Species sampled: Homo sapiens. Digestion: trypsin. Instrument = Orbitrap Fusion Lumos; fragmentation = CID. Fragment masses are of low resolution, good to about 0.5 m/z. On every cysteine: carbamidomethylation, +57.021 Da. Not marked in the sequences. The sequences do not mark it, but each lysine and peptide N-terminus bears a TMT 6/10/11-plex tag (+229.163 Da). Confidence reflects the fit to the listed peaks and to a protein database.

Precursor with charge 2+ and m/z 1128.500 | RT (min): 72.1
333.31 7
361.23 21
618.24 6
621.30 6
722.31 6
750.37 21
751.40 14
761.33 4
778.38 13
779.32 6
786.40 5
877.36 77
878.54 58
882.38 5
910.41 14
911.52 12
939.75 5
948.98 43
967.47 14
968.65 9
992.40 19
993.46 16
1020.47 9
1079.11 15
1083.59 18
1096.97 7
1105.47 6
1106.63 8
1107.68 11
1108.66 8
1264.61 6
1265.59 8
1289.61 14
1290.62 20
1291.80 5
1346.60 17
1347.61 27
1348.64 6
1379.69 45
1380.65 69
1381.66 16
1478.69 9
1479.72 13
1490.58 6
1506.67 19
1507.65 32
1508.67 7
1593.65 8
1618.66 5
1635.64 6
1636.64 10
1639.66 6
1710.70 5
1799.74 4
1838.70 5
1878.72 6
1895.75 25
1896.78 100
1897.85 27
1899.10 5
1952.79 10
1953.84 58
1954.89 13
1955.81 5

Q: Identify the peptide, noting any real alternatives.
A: MPYECGPSLDVCAQDER [99%]

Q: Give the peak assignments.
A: 618.24 [y_5+]; 778.38 [y_6+]; 877.36 [y_7+]; 992.40 [y_8+]; 1105.47 [y_9+]; 1289.61 [y_11+]; 1346.60 [y_12+]; 1506.67 [y_13+]; 1635.64 [y_14+]; 1895.75 [y_16+]; 361.23 [b_1+]; 621.30 [b_3+]; 750.37 [b_4+]; 910.41 [b_5+]; 967.47 [b_6+]; 1264.61 [b_9+]; 1379.69 [b_10+]; 1478.69 [b_11+]; 1952.79 [b_15+]; 761.33 [y_6-NH3+]; 1618.66 [y_14-NH3+]; 1878.72 [y_16-NH3+]; 333.31 [a_1+]; 722.31 [a_4+]; 882.38 [a_5+]; 779.32 [y_6+ isotope]; 968.65 [b_6+ isotope]

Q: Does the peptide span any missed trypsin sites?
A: The peptide contains none.